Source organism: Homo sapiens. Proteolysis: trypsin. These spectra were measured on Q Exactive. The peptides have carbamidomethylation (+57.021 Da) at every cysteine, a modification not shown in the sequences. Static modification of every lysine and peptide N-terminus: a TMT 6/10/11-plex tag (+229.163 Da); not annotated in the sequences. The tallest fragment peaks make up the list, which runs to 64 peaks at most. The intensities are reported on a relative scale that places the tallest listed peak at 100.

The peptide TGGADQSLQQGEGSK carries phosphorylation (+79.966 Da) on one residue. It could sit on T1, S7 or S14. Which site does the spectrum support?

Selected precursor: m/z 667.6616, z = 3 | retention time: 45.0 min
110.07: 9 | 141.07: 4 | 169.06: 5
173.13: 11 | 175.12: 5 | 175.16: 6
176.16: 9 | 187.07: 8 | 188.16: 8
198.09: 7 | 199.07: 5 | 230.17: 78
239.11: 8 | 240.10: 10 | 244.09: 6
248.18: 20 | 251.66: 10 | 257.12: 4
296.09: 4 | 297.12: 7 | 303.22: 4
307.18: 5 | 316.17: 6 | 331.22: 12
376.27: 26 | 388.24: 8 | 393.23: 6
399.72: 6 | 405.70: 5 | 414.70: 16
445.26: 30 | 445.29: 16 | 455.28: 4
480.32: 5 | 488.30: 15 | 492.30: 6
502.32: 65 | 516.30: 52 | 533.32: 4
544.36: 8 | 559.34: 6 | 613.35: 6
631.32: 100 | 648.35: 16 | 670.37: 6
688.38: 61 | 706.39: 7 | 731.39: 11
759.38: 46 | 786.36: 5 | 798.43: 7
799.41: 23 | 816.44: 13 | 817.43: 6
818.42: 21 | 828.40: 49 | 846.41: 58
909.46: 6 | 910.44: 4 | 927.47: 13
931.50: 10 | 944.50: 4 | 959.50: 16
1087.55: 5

ion(s): b7 at 846.41, b8 at 959.50 and b9 at 1087.55 | fits: S14 | does not fit: S7. Evidence: b4 at 516.30, b5 at 631.32 and b7 at 846.41. Fits S14. Does not fit T1. The location is S14: TGGADQSLQQGEGS[+79.9663]K.

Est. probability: 0.99
Peak labels: 187.07 = AD internal, 230.17 = whole tag, 244.09 = DQ internal, 251.66 = y3-H3PO4^2+, 257.12 = QQ internal, 303.22 = a1, 331.22 = b1, 376.27 = y1, 388.24 = b2, 445.26 = b3, 445.29 = y2-H3PO4, 488.30 = a4, 502.32 = y3-H3PO4, 516.30 = b4, 631.32 = b5, 688.38 = y5-H3PO4, 731.39 = a6, 759.38 = b6, 786.36 = y5, 816.44 = y6-H3PO4, 818.42 = a7, 828.40 = b7-H2O, 846.41 = b7, 931.50 = a8, 944.50 = y7-H3PO4, 959.50 = b8, 1087.55 = b9